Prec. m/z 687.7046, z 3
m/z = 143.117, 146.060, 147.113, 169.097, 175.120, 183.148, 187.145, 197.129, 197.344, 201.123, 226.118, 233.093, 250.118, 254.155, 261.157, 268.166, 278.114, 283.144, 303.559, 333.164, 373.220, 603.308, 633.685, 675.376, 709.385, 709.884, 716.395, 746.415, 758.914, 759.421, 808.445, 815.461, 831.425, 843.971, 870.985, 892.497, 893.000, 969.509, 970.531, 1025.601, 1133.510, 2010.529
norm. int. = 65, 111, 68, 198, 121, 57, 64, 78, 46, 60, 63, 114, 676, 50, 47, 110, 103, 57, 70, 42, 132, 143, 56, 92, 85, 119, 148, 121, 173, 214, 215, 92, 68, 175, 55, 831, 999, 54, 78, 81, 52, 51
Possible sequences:
#1 NYPAVVIQEPLVLTEPTR and a sodium ion in place of a proton (+21.982 Da), position not fixed by the fragments 90%
Peak labels: internal PA = 169.10, y1+ = 175.12, a2+ = 250.12, internal PAV = 268.17, b2+ = 278.11, y3+ = 373.22, y5+ = 603.31, y12++ = 709.39, y12++ isotope = 709.88, y6+ = 716.40, y13++ = 758.91, y13++ isotope = 759.42, y14++ = 808.45, y7+ = 815.46, y15++ = 843.97, y16++ = 892.50, y16++ isotope = 893.00, y9+ = 1025.60

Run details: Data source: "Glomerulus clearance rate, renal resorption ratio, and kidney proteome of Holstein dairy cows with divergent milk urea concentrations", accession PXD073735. The biological material was derived from Bos taurus. The sample was digested using trypsin. Instrument used: Q Exactive HF.